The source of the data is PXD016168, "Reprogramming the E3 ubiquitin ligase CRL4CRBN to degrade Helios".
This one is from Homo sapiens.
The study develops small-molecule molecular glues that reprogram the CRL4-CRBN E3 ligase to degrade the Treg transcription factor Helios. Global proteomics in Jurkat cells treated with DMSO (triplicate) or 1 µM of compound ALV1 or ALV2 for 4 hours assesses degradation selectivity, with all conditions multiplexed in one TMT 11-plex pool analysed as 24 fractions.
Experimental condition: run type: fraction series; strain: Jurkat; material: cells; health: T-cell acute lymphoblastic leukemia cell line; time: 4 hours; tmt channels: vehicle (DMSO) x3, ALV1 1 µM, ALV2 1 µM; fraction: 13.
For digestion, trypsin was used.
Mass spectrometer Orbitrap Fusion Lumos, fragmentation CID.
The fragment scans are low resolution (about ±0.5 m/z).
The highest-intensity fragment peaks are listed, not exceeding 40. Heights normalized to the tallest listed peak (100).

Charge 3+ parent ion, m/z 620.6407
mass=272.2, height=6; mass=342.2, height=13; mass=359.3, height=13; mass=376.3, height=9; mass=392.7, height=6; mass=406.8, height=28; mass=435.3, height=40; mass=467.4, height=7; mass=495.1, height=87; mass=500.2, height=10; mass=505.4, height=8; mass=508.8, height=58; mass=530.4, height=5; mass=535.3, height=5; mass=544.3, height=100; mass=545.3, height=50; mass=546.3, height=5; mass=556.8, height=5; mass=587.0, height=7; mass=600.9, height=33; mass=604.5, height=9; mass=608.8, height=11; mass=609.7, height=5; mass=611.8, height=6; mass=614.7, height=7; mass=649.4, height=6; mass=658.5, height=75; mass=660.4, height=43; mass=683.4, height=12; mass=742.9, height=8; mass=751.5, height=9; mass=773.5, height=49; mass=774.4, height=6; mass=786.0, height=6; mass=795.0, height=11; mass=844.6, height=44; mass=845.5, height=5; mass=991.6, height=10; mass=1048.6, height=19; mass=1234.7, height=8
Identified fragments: {"544.3": "b9(2+)", "658.5": "b11(2+)", "508.8": "b8(2+)", "773.5": "y6", "844.6": "y7", "660.4": "y5", "435.3": "b7(2+)", "600.9": "b10(2+)", "406.8": "b6(2+)", "1048.6": "y9", "342.2": "y3-17 or b5(2+)", "359.3": "y3", "683.4": "b5 or y12(2+)", "795.0": "b13(2+)", "608.8": "y11-18(2+)", "991.6": "y8", "500.2": "b8-18(2+) or b8-17(2+)", "751.5": "b12(2+)", "1234.7": "y11", "614.7": "parent-18(3+)", "467.4": "a3", "649.4": "b11-18(2+)", "272.2": "y2", "774.4": "y6 iso1", "786.0": "b13-18(2+)", "535.3": "b9-18(2+)", "845.5": "y7 iso1"}
Proposed sequence: (tmt)-AGHMGEGFALDWSPR
Match confidence: 99%
Molecular formula: C80[13C]4H123N22[15N]O23S
Error: +0.8 ppm
Bonds covered: 9 of 14
From protein: Glutamate-rich WD repeat-containing protein 1 (GRWD1, Q9BQ67)
Location: 211-225
Stretches of unproven order: A1-M4, G5-E6, P14-R15